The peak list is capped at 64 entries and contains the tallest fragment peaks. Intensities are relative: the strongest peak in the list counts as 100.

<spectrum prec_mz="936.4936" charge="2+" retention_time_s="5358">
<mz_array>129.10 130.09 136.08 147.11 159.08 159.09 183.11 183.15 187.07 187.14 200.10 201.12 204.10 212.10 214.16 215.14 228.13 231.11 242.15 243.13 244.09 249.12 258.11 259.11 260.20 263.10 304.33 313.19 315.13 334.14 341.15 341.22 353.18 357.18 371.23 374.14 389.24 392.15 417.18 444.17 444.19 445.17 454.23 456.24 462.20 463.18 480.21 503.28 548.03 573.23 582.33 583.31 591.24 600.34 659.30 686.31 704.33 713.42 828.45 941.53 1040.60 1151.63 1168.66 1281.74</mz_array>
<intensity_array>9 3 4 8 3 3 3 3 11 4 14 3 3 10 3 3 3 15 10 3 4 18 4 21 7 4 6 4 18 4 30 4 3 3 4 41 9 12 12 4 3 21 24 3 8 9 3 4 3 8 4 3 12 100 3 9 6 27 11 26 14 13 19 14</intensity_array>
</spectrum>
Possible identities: {"EFDAQIQVLDIPNEIK": "confident"}
Modified residues: none
Precursor mass error: +2.7 ppm
Matched intensity: 89%
Bond coverage: 13 of 15
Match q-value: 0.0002
Protein match: Elongation factor 1-alpha (AK812_SmicGene14559, A0A1Q9E562)
Marked peaks: 600.34 y5, 374.14 b3-H2O, 341.15 int(PNE), 713.42 y6, 941.53 y8, 454.23 int(IPNE), 445.17 b4-H2O, 259.11 b2-H2O, 1168.66 y10, 249.12 a2, 315.13 int(DAQ), 1040.60 y9, 200.10 int(AQ), 1281.74 y11, 1151.63 y10-NH3, 591.24 b5, 392.15 b3, 828.45 y7, 187.07 int(DA), 212.10 int(PN), 242.15 int(QI), 389.24 y3, 463.18 b4, 686.31 b6-H2O, 129.10 y1-H2O, 573.23 b5-H2O, 147.11 y1, 462.20 int(FDAQ), 260.20 y2, 704.33 b6, 582.33 y5-H2O, 263.10 int(FD), 244.09 int(NE), 341.22 int(IQV), 371.23 y3-H2O, 334.14 int(FDA), 313.19 int(AQI), 503.28 y4, 228.13 int(QV), 214.16 int(QI-CO), 130.09 y1-NH3, 243.13 int(EI), 456.24 int(QVLD), 159.08 int(DA-CO), 215.14 int(EI-CO), 583.31 y5-NH3, 357.18 int(NEI)

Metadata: The peptides result from digestion with trypsin. Spectra from Q Exactive.